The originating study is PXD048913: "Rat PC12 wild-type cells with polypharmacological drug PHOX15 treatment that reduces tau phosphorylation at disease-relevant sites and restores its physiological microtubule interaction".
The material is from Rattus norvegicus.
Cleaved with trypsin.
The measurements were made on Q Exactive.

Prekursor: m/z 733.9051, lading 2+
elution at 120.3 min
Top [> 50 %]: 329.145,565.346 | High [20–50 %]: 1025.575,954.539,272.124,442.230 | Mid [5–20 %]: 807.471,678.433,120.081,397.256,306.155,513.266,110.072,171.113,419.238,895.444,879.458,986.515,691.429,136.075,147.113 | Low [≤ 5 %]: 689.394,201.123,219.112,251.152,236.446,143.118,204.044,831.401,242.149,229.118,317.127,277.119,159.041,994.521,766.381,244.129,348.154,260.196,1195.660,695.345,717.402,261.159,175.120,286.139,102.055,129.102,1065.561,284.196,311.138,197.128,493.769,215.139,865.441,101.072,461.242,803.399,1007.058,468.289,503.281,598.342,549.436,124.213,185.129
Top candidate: (carb)-DLGLAFEIPAHIK
Reliability: fairly high, 85%
Other candidates: none of these, very low, 15%
Mods: carbamylation on the N-terminus; Formula: C68H107N17O19; Error: +1.9 ppm; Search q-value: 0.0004; Protein: ATP-dependent RNA helicase DDX1 (Ddx1, Q641Y8); Taxon: Rattus norvegicus; Measured neutral mass: 1465.796 Da; Residues the ladder does not order: none
Peak assignments: 102.055 = immonium E | 110.072 = immonium H | 120.081 = immonium F | 129.102 = y1-H2O | 143.118 = internal LG-CO | 147.113 = y1 | 159.041 = b1 | 171.113 = internal LG | 185.129 = internal LA | 219.112 = internal AF | 242.149 = internal GLA | 244.129 = a2 | 251.152 = internal HI | 260.196 = y2 | 272.124 = b2 | 277.119 = internal FE | 284.196 = internal LGL | 306.155 = internal PAH | 311.138 = b3-H2O | 329.145 = b3 | 348.154 = internal AFE | 397.256 = y3 | 419.238 = internal IPAH | 442.230 = b4 | 461.242 = internal LAFE | 468.289 = y4 | 513.266 = b5 | 565.346 = y5 | 598.342 = y11++ | 678.433 = y6 | 807.471 = y7 | 954.539 = y8 | 1025.575 = y9